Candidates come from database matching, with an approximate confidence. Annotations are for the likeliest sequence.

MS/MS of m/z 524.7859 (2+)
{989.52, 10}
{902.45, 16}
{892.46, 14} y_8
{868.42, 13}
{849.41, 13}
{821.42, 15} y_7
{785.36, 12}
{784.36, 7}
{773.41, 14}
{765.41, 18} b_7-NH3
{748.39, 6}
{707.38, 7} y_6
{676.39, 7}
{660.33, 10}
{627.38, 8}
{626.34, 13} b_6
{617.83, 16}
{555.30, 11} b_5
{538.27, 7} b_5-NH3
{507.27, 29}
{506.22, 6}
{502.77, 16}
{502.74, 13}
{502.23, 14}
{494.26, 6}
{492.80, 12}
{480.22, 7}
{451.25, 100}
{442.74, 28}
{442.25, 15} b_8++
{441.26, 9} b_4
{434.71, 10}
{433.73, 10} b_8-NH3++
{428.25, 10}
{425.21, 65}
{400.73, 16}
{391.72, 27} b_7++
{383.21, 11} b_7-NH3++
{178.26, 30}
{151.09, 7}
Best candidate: RANVNARTF
Est. probability: 99%
Calculated monoisotopic mass: 1047.5574 Da; Precursor mass error: -0.1 ppm; Share of listed intensity explained: 24%; Bond coverage: 8 of 8; Protein: Nuclear factor NF-kappa-B p100 subunit (NFKB2, Q00653); Location: 658-666; Species: Homo sapiens; Precursor neutral mass: 1047.557 Da; Stretches of unproven order: none

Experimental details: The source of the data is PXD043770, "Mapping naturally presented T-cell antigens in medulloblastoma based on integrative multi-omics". The sample comes from Homo sapiens. Sample conditions: material: brain tumor tissue; clinical group: medulloblastoma; extract: HLA class I immunoprecipitation (W6/32). Keep in mind that nobody digested this sample with a protease before measuring it. Precursors were fragmented using CID; instrument: Orbitrap Fusion Lumos.